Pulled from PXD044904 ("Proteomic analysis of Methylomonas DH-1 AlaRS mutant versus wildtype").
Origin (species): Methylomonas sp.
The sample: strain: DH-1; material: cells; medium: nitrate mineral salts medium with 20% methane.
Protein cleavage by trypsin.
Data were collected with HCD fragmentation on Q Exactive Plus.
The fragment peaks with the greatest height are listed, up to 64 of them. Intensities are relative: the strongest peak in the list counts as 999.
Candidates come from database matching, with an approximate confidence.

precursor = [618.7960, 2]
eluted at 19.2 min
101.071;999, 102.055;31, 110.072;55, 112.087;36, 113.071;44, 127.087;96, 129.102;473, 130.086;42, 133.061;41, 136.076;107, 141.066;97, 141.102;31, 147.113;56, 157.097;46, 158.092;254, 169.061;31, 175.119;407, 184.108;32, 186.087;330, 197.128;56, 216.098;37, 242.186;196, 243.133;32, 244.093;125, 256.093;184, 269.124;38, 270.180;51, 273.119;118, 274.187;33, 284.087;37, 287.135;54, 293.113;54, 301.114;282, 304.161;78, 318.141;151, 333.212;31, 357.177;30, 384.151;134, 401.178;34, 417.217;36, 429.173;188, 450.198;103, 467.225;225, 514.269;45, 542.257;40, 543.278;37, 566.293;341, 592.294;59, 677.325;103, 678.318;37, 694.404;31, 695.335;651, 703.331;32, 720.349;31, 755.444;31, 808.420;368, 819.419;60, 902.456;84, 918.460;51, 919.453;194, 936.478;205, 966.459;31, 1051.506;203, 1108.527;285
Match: (+57.02)-AGDQIEVYER (0.85); something else (0.15)
Formula: C52H81N15O20 | Explained intensity: 71% | Cleavages seen: 9 of 9 | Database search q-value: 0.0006 | Order not fixed by the main ion series: none
Fragment assignments:
a1: 101.07
imm(E): 102.06
imm(R-NH3): 112.09
imm(Y): 136.08
a2: 158.09
y1: 175.12
b2: 186.09
int DQ-CO: 216.10
int IE: 243.13
int DQ: 244.09
a3: 273.12
y2-NH3: 287.14
int YE: 293.11
b3: 301.11
y2: 304.16
int DQI: 357.18
a4: 401.18
b4: 429.17
y3-NH3: 450.20
y3: 467.23
b5: 542.26
y4: 566.29
y5-H2O: 677.33
y5: 695.34
y6: 808.42
y7-H2O: 918.46
y7-NH3: 919.45
y7: 936.48
y8: 1051.51
y9: 1108.53